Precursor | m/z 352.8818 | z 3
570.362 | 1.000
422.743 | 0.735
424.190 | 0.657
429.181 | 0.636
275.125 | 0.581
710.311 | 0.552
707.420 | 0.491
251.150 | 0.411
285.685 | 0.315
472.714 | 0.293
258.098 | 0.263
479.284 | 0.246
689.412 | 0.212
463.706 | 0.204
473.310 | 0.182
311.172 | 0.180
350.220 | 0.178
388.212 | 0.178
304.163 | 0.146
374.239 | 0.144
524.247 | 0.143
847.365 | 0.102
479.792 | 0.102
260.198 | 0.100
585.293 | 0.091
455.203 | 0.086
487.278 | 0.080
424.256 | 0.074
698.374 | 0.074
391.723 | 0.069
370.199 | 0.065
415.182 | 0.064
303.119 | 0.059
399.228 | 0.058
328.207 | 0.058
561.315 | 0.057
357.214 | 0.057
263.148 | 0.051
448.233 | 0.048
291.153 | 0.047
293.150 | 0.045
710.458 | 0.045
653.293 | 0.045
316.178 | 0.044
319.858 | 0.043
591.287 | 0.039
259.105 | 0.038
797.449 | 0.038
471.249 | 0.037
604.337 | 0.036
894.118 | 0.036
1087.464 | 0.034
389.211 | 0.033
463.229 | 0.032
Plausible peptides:
1) VIHHPVNLK (confidence 99%)
Chemical formula: C49H81N15O11 | Calculated mass: 1055.6240 Da | Precursor error: -0.4 ppm | Bond coverage: 7 of 8 | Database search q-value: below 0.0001 | Source protein: Glycosyl transferase, group 2 family protein (MXAN_5367, Q1D1F6) | Neutral mass: 1055.624 Da | Residues the ladder does not order: L8-K9
Labelled peaks: 570.36 [y5]; 422.74 [y7++]; 707.42 [y6]; 285.69 [y5++]; 479.28 [y8++]; 473.31 [y4]; 311.17 [internal-PVN]; 350.22 [b3]; 388.21 [internal-IHH]; 374.24 [y3]; 260.20 [y2]; 487.28 [b4]; 424.26 [internal-PVNL]; 399.23 [b7++]; 357.21 [y3-NH3]; 448.23 [internal-HPVN]; 319.86 [y8+++]; 797.45 [b7]; 471.25 [internal-HHPV]
Looks chimeric with: LPHGEGYER (3+), giving 304.16 [y2]; 524.25 [y4]; 591.29 [b6]; 653.29 [y5]; 710.31 [y6]; 847.37 [y7]

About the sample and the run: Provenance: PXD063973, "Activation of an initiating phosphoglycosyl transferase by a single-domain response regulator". Sample: Myxococcus xanthus DK 1622. Recorded for this sample: strain: DK1622 background; material: cells. The proteins were cleaved with trypsin. MS2 spectra: HCD, acquired on Orbitrap Exploris 480.